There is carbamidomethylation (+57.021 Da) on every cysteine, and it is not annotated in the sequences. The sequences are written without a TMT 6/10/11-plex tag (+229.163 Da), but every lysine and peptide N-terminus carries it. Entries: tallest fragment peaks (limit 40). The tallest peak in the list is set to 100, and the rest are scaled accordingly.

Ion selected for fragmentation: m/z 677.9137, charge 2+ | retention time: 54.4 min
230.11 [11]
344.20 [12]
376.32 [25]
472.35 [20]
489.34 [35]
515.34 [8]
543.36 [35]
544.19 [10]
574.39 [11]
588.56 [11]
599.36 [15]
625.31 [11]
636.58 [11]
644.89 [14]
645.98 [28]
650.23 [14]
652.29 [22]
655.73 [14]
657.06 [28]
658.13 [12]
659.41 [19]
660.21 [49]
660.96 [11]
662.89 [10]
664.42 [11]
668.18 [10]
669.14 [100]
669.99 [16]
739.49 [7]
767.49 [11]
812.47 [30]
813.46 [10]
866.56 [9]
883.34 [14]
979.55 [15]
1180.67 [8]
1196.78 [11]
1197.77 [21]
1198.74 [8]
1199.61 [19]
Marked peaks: 376.32 (y1 +K) | 489.34 (y2 +L) | 588.56 (y3 +V) | 812.47 (y5 +HS) | 344.20 (b1 +N) | 543.36 (b3 +QA) | 767.49 (b5 +HS) | 979.55 (b7 +VL) | 515.34 (a3) | 739.49 (a5) | 472.35 (b2 or y2-NH3) | 866.56 (b6 or y6-NH3) | 669.14 (precursor-H2O++) | 544.19 (b3 iso1) | 813.46 (y5 iso1)
Candidate: NQAHSVLK - 99%
Modifications: only the fixed ones; Chemical formula: C54[13C]8H105N15[15N]2O16; Backbone bonds with an ion: 5 of 7; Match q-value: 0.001; Precursor neutral mass: 1353.813 Da

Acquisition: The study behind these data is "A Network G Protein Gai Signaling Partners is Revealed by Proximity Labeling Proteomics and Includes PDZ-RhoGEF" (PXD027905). Origin (species): Homo sapiens. The peptides come from proteins digested with trypsin. These are CID spectra acquired on Orbitrap Fusion. MS2 resolution: low (0.5 m/z tolerance).